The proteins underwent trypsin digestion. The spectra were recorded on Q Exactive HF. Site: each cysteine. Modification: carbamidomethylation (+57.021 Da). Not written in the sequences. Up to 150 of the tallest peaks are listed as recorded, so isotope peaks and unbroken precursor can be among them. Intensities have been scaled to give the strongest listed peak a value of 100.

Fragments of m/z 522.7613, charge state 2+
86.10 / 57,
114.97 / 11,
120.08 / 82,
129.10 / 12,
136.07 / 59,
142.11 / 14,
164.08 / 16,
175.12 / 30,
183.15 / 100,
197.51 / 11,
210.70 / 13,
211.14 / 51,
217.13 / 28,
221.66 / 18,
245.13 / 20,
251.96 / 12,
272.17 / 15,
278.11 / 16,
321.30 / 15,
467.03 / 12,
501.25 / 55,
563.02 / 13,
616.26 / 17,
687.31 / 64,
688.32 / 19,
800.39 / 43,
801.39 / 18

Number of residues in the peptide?
The peptide is 8 residues long.

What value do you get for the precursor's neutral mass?
Subtract 1.00728 from the m/z and multiply the result by 2: 1043.508 Da.

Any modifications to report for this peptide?
No, there is none to report.

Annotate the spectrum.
[(175.12, "y1"), (501.25, "y3"), (687.31, "y5"), (800.39, "y6"), (245.13, "b2"), (217.13, "a2"), (183.15, "internal PL-CO"), (211.14, "internal PL"), (86.10, "immonium L/I"), (120.08, "immonium F"), (136.07, "immonium Y"), (688.32, "y5 isotope")]

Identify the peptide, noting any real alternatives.
FPLADYYR
Confidence in the match: 0.99

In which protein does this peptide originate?
Competence-induced protein Ccs50 (SPD_1778, A0A0H2ZQA2, Streptococcus pneumoniae), residues 233 to 240.

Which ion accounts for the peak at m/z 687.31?
Ion: y5. m/z: 687.31. Corresponds to the last 5 residues (ADYYR), charge 1+.

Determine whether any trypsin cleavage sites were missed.
No site was missed.

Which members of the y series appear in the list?
y1, y3, y5 and y6.